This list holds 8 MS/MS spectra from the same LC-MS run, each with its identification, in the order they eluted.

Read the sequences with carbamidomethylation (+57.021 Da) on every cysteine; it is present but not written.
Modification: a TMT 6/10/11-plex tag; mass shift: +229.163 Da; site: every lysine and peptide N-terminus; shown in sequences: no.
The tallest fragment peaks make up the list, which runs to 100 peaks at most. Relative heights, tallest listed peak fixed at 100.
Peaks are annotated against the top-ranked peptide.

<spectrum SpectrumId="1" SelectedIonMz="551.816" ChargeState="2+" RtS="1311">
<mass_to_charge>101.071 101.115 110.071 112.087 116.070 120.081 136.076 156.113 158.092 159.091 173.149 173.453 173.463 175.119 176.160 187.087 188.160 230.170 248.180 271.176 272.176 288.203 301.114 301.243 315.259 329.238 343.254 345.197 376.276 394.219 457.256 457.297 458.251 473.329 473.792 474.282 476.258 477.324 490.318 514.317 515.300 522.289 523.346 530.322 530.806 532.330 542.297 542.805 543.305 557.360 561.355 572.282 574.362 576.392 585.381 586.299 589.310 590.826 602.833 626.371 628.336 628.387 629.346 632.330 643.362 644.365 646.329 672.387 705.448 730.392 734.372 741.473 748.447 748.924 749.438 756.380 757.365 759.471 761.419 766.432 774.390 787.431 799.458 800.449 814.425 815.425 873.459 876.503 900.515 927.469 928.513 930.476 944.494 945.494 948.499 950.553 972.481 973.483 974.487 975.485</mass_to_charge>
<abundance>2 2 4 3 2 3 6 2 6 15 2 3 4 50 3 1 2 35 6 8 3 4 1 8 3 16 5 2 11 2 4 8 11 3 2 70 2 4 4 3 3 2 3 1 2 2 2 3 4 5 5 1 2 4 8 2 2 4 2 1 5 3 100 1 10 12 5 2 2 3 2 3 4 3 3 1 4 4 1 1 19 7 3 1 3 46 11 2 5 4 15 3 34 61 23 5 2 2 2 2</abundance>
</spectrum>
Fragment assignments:
* 101.071 = immonium Q
* 112.087 = immonium R-NH3
* 158.092 = y1-NH3+
* 159.091 = immonium W
* 175.119 = y1+
* 230.170 = intact tag
* 271.176 = y2-NH3+
* 288.203 = y2+
* 301.114 = int(QGD)
* 301.243 = a1+
* 329.238 = b1+
* 457.256 = y3-NH3+
* 457.297 = b2+
* 474.282 = y3+
* 514.317 = b3+
* 542.805 = precursor-H2O++
* 543.305 = precursor-NH3++
* 572.282 = y4-NH3+
* 589.310 = y4+
* 629.346 = b4+
* 646.329 = y5+
* 756.380 = y6-H2O+
* 757.365 = y6-NH3+
* 774.390 = y6+
* 787.431 = a5+
* 815.425 = b5+
* 900.515 = a6+
* 928.513 = b6+
Possible peptides:
1. VQGDWIR	99%
Molecular formula: C47[13C]4H80N13[15N]O13
Organism: Homo sapiens
Probably mixed in: DGLILTSR, charge 2, m/z 552.34; its peaks: b3+ 515.300, b4+ 628.387, b5+ 741.473, y7+ 759.471

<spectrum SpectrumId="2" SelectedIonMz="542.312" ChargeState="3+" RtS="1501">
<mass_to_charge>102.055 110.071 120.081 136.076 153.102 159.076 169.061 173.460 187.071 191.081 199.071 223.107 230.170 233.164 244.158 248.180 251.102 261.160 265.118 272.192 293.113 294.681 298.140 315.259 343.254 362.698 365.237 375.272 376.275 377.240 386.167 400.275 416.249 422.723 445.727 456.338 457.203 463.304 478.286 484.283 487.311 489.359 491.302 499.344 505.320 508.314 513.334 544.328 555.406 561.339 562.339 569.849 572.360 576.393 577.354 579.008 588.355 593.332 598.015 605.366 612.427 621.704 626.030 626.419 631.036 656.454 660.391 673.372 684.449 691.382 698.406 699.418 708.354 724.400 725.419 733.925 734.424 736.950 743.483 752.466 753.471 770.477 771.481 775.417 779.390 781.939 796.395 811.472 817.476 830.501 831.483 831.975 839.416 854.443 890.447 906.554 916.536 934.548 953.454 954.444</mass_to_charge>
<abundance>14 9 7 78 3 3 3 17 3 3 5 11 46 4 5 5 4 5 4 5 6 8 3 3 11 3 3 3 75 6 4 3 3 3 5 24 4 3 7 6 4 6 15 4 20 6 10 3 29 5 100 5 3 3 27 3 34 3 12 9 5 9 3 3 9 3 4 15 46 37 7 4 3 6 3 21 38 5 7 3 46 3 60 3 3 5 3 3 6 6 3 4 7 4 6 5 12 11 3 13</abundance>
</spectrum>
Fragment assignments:
* 102.055 = immonium E
* 136.076 = immonium Y
* 159.076 = int(EG-CO)
* 169.061 = int(EG-H2O)
* 187.071 = int(EG)
* 223.107 = int(SY-CO)
* 230.170 = intact tag
* 244.158 = y2-H2O++
* 251.102 = int(SY)
* 265.118 = int(YE-CO)
* 293.113 = int(YE)
* 315.259 = a1+
* 343.254 = b1+
* 376.275 = y1+
* 456.338 = b2+
* 487.311 = y2-H2O+
* 505.320 = y2+
* 544.328 = y3-H2O+
* 555.406 = b3+
* 562.339 = y3+
* 656.454 = a4+
* 673.372 = y4-H2O+
* 684.449 = b4+
* 691.382 = y4+
* 743.483 = a5+
* 753.471 = b5-H2O+
* 771.481 = b5+
* 854.443 = y5+
* 906.554 = a6+
* 916.536 = b6-H2O+
* 934.548 = b6+
Possible peptides:
1. LIVESYEGEK	99%
Molecular formula: C68[13C]8H123N13[15N]2O23

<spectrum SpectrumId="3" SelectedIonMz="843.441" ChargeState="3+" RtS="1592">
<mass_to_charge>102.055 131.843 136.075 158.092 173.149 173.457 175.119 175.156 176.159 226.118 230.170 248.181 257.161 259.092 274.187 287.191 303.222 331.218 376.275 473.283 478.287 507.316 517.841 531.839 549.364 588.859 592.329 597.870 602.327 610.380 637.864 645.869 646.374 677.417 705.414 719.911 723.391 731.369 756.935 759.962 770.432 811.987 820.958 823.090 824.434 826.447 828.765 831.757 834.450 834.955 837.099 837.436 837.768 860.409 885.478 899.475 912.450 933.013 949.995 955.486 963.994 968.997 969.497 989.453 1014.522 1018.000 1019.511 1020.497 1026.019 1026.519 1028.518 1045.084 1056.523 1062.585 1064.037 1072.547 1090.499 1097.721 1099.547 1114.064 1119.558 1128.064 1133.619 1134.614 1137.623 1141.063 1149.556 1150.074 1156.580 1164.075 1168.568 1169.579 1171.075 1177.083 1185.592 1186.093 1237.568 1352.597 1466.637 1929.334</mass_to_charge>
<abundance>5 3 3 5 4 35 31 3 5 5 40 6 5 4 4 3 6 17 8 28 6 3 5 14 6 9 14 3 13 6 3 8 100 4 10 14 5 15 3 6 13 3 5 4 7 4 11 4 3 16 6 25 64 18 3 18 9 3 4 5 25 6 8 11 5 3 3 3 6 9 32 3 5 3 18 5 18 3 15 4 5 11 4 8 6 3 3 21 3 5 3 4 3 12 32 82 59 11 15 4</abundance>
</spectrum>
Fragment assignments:
* 102.055 = immonium E
* 158.092 = y1-NH3+
* 175.119 = y1+
* 230.170 = intact tag
* 257.161 = y2-NH3+
* 259.092 = int(EE)
* 274.187 = y2+
* 303.222 = a1+
* 331.218 = b1+
* 473.283 = y4+
* 478.287 = b2+
* 531.839 = b5++
* 588.859 = b6++
* 592.329 = b3+
* 602.327 = y5+
* 637.864 = b7-NH3++
* 646.374 = b7++
* 677.417 = a4+
* 705.414 = b4+
* 719.911 = b8++
* 731.369 = y6+
* 770.432 = b9++
* 826.447 = b10-NH3++
* 834.955 = b10++
* 837.436 = precursor-H2O+++
* 837.768 = precursor-NH3+++
* 860.409 = y7+
* 899.475 = b11++
* 912.450 = y13++
* 955.486 = b12-NH3++
* 963.994 = b12++
* 968.997 = y14++
* 969.497 = y14++ isotope
* 989.453 = y8+
* 1019.511 = b13-H2O++
* 1026.019 = y15++
* 1026.519 = y15++ isotope
* 1028.518 = b13++
* 1064.037 = b14++
* 1090.499 = y9+
* 1099.547 = y16++
* 1119.558 = b15-NH3++
* 1128.064 = b15++
* 1237.568 = y10+
* 1352.597 = y11+
* 1466.637 = y12+
Possible peptides:
1. TFNIKNDFTEEEEAQVR	99%
Molecular formula: C105[13C]8H176N26[15N]2O37
Organism: Homo sapiens

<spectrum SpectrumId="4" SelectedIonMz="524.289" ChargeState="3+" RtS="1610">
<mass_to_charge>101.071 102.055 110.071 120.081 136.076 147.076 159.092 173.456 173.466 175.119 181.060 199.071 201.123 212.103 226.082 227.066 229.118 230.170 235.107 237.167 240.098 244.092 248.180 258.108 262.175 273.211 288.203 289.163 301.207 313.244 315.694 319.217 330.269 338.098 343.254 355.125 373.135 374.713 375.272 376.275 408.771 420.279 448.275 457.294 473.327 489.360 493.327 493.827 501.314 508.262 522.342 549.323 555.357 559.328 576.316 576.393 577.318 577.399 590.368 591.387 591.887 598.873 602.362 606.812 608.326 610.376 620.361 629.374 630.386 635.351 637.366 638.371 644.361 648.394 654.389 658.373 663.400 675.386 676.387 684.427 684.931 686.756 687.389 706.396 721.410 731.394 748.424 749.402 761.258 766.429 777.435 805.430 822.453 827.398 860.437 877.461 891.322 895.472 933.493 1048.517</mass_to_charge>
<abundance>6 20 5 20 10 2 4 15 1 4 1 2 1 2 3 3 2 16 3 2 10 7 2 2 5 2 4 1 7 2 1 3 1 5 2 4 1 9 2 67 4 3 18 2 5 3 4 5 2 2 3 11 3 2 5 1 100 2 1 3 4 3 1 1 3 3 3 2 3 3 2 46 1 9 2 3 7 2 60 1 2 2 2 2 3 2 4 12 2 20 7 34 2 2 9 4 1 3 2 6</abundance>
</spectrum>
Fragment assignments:
* 101.071 = immonium Q
* 102.055 = immonium E
* 120.081 = immonium F
* 201.123 = int(EV-CO)
* 229.118 = int(EV)
* 230.170 = intact tag
* 240.098 = int(EQ-H2O)
* 244.092 = int(QD)
* 258.108 = int(EQ)
* 262.175 = y2++
* 273.211 = a1+
* 301.207 = b1+
* 355.125 = int(EQD-H2O)
* 373.135 = int(EQD)
* 374.713 = y4-H2O++
* 376.275 = y1+
* 420.279 = a2+
* 448.275 = b2+
* 549.323 = a3+
* 577.318 = b3+
* 620.361 = y3-H2O+
* 638.371 = y3+
* 648.394 = a4+
* 658.373 = b4-H2O+
* 676.387 = b4+
* 748.424 = y4-H2O+
* 749.402 = y4-NH3+
* 766.429 = y4+
* 777.435 = a5+
* 805.430 = b5+
* 877.461 = y5-H2O+
* 895.472 = y5+
* 933.493 = b6+
* 1048.517 = b7+
Possible peptides:
1. AFEVEQDFK	99%
Molecular formula: C67[13C]8H113N13[15N]2O21
Organism: Homo sapiens

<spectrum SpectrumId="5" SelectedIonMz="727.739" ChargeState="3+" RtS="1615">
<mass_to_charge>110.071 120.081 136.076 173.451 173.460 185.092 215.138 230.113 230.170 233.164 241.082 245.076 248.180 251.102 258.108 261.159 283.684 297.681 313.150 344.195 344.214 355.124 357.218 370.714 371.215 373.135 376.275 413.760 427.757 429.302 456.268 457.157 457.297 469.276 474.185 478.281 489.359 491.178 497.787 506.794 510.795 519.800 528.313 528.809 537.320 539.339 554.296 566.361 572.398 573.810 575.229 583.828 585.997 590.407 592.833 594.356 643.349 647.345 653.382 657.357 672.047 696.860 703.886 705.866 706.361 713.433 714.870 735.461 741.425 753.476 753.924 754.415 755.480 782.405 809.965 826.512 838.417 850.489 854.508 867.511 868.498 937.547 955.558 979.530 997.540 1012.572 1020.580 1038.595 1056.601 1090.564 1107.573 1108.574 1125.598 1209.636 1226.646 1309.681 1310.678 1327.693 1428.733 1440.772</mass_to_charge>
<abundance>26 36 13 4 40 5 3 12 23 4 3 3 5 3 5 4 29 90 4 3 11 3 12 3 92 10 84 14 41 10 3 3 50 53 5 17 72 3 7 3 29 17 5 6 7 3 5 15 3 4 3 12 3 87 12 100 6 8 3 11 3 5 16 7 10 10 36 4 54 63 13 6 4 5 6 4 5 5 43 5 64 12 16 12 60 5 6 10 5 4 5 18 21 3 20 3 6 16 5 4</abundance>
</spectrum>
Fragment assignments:
* 110.071 = immonium H
* 120.081 = immonium F
* 136.076 = immonium Y
* 215.138 = int(LT)
* 230.113 = int(TQ)
* 230.170 = intact tag
* 233.164 = int(FL-CO)
* 245.076 = int(ED)
* 258.108 = int(QE)
* 261.159 = int(FL)
* 297.681 = b3++
* 344.214 = b1+
* 355.124 = int(QED-H2O)
* 371.215 = b4++
* 373.135 = int(QED)
* 376.275 = y1+
* 427.757 = b5++
* 429.302 = a2+
* 457.297 = b2+
* 469.276 = b6-H2O++
* 474.185 = int(TQED)
* 478.281 = b6++
* 489.359 = y2+
* 519.800 = b7-H2O++
* 528.809 = b7++
* 554.296 = y7-H2O++
* 566.361 = a3+
* 572.398 = y3-H2O+
* 583.828 = b8-H2O++
* 590.407 = y3+
* 592.833 = b8++
* 594.356 = b3+
* 657.357 = b9++
* 705.866 = b10-H2O++
* 706.361 = b10-NH3++
* 713.433 = a4+
* 714.870 = b10++
* 735.461 = y4-H2O+
* 741.425 = b4+
* 753.476 = y4+
* 826.512 = a5+
* 838.417 = b12-NH3++
* 850.489 = y5-H2O+
* 854.508 = b5+
* 868.498 = y5+
* 937.547 = b6-H2O+
* 955.558 = b6+
* 979.530 = y6-H2O+
* 997.540 = y6+
* 1038.595 = b7-H2O+
* 1056.601 = b7+
* 1108.574 = y7-NH3+
* 1125.598 = y7+
* 1226.646 = y8+
* 1309.681 = y9-H2O+
* 1310.678 = y9-NH3+
* 1327.693 = y9+
* 1428.733 = b10+
* 1440.772 = y10+
Possible peptides:
1. NLHFLTTQEDYTLK	99%
Molecular formula: C94[13C]8H159N21[15N]2O29
Organism: Homo sapiens

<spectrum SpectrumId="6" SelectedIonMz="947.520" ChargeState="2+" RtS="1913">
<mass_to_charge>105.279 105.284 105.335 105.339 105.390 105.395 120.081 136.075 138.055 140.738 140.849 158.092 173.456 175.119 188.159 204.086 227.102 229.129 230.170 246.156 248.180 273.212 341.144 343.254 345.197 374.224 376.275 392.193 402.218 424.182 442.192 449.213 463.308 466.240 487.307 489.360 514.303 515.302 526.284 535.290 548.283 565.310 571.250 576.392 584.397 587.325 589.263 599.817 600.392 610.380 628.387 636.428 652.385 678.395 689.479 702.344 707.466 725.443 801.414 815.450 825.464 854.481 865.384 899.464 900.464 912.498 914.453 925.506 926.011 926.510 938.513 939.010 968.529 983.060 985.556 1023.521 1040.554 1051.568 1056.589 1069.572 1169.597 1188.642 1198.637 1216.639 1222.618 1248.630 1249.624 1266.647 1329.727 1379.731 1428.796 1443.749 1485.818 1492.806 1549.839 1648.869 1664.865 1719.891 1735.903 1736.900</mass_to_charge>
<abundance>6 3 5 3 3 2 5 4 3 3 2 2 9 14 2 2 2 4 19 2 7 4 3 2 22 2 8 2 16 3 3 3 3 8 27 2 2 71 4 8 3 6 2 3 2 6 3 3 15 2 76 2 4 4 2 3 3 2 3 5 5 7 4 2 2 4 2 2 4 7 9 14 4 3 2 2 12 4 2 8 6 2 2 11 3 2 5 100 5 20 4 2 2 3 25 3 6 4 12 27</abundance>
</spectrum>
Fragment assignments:
* 120.081 = immonium F
* 136.075 = immonium Y
* 158.092 = y1-NH3+
* 175.119 = y1+
* 227.102 = int(PE)
* 229.129 = y2-NH3+
* 230.170 = intact tag
* 246.156 = y2+
* 341.144 = int(PEN)
* 345.197 = b1+
* 374.224 = a2+
* 392.193 = y3-NH3+
* 402.218 = b2+
* 442.192 = int(PENT)
* 449.213 = y4-NH3+
* 466.240 = y4+
* 487.307 = a3+
* 515.302 = b3+
* 548.283 = y5-NH3+
* 565.310 = y5+
* 589.263 = int(PENTF)
* 600.392 = a4+
* 610.380 = b4-H2O+
* 628.387 = b4+
* 678.395 = y6+
* 702.344 = int(PENTFI)
* 725.443 = b5+
* 825.464 = y7+
* 854.481 = b6+
* 926.510 = y8+
* 938.513 = precursor-H2O++
* 939.010 = precursor-NH3++
* 968.529 = b7+
* 1023.521 = y9-NH3+
* 1040.554 = y9+
* 1051.568 = b8-H2O+
* 1069.572 = b8+
* 1169.597 = y10+
* 1188.642 = a9+
* 1198.637 = b9-H2O+
* 1216.639 = b9+
* 1248.630 = y11-H2O+
* 1249.624 = y11-NH3+
* 1266.647 = y11+
* 1329.727 = b10+
* 1379.731 = y12+
* 1428.796 = b11+
* 1485.818 = b12+
* 1492.806 = y13+
* 1549.839 = y14+
* 1648.869 = b13+
Possible peptides:
1. DGLLPENTFIVGYAR	99%
Molecular formula: C84[13C]4H137N20[15N]O25
Organism: Homo sapiens

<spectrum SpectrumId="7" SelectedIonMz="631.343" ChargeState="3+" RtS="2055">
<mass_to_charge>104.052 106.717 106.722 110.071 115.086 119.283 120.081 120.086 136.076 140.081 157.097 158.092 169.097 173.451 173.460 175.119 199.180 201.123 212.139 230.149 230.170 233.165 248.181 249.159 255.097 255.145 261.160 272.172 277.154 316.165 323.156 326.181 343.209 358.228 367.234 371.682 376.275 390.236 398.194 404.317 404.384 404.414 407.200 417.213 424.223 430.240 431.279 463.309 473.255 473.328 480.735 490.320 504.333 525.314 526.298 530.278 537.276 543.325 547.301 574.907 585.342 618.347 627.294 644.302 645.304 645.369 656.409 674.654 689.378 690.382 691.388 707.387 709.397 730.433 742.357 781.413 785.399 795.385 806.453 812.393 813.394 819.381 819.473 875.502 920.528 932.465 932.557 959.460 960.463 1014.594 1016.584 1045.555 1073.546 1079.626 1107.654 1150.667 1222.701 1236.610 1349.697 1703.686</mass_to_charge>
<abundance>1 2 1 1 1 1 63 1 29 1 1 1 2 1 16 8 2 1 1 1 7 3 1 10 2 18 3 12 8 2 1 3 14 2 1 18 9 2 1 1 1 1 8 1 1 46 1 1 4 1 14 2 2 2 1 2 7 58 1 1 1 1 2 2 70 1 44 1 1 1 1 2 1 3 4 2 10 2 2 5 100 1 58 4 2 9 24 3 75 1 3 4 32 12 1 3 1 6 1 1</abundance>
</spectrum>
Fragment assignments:
* 120.081 = immonium F
* 136.076 = immonium Y
* 158.092 = y1-NH3+
* 169.097 = int(PA)
* 175.119 = y1+
* 201.123 = int(LS)
* 230.170 = intact tag
* 233.165 = int(FL-CO)
* 249.159 = int(LY-CO)
* 255.145 = y2-NH3+
* 261.160 = int(FL)
* 272.172 = y2+
* 277.154 = int(LY)
* 316.165 = int(PAF)
* 326.181 = y3-NH3+
* 343.209 = y3+
* 358.228 = b1+
* 390.236 = int(LYL)
* 424.223 = int(FLY)
* 430.240 = y4+
* 473.255 = b2+
* 525.314 = y5-H2O+
* 526.298 = y5-NH3+
* 530.278 = b3+
* 543.325 = y5+
* 627.294 = b4-H2O+
* 645.304 = b4+
* 656.409 = y6+
* 742.357 = b5+
* 785.399 = a6+
* 795.385 = b6-H2O+
* 813.394 = b6+
* 819.473 = y7+
* 932.465 = a7+
* 932.557 = y8+
* 960.463 = b7+
* 1045.555 = a8+
* 1073.546 = b8+
* 1079.626 = y9+
* 1150.667 = y10+
* 1236.610 = b9+
* 1349.697 = b10+
Possible peptides:
1. QDGDPAFLYLLSAPR	99%
Molecular formula: C84[13C]4H135N20[15N]O25
Organism: Homo sapiens

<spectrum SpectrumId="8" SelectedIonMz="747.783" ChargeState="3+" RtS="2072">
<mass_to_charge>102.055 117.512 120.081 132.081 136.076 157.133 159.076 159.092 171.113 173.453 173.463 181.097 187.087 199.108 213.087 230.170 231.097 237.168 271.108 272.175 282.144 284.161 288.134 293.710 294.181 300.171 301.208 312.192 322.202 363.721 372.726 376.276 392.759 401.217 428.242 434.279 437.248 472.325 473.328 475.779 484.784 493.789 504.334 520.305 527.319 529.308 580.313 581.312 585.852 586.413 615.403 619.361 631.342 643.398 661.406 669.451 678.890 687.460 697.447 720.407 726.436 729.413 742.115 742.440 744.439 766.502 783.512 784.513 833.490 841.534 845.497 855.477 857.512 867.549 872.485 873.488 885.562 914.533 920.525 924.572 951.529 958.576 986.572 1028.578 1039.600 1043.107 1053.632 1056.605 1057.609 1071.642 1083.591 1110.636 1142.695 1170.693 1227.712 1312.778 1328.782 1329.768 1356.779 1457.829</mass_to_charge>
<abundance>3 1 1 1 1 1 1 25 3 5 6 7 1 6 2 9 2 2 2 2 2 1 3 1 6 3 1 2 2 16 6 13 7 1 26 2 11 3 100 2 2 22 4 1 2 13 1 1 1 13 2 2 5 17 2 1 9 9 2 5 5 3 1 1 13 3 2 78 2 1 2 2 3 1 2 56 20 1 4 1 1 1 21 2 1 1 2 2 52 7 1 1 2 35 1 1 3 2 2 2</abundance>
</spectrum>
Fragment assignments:
* 102.055 = immonium E
* 159.092 = immonium W
* 171.113 = int(TP-CO)
* 181.097 = int(TP-H2O)
* 199.108 = int(TP)
* 213.087 = int(TE-H2O)
* 230.170 = intact tag
* 231.097 = int(TE)
* 237.168 = y2++
* 272.175 = int(LW-CO)
* 288.134 = int(WT)
* 293.710 = y3++
* 294.181 = int(PTL-H2O)
* 300.171 = int(LW)
* 301.208 = b1+
* 312.192 = int(PTL)
* 376.276 = y1+
* 392.759 = y5++
* 401.217 = int(LWT)
* 434.279 = y6-H2O++
* 473.328 = y2+
* 527.319 = y7-H2O++
* 586.413 = y3+
* 615.403 = a4+
* 643.398 = b4+
* 669.451 = y4-H2O+
* 687.460 = y4+
* 726.436 = b5-H2O+
* 744.439 = b5+
* 766.502 = y5-H2O+
* 784.513 = y5+
* 845.497 = a6+
* 855.477 = b6-H2O+
* 867.549 = y6-H2O+
* 873.488 = b6+
* 885.562 = y6+
* 958.576 = a7+
* 986.572 = b7+
* 1039.600 = b8-H2O+
* 1053.632 = y7-H2O+
* 1057.609 = b8+
* 1071.642 = y7+
* 1142.695 = a9+
* 1170.693 = b9+
* 1328.782 = a10+
* 1356.779 = b10+
* 1457.829 = b11+
Possible peptides:
1. ATQITELALWTPTLPK	99%
Molecular formula: C99[13C]8H175N21[15N]2O28
Organism: Homo sapiens
Probably mixed in: MAAQIIGNMYSLTDQK, charge 3, m/z 748.07; its peaks: y2+ 504.334, y3+ 619.361, b4+ 631.342, y4+ 720.407, y5+ 833.490, b6+ 857.512, b7+ 914.533, y6+ 920.525, b8+ 1028.578, y7+ 1083.591

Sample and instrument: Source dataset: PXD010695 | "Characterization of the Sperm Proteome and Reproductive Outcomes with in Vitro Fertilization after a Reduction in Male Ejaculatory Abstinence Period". Sample origin: Homo sapiens. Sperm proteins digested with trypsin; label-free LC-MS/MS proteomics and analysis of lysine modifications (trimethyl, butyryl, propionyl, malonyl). Conditions of this sample: material: sperm from semen; clinical group: normal. Protein digestion was performed with trypsin. Fragmentation by HCD; spectra measured on Orbitrap Fusion.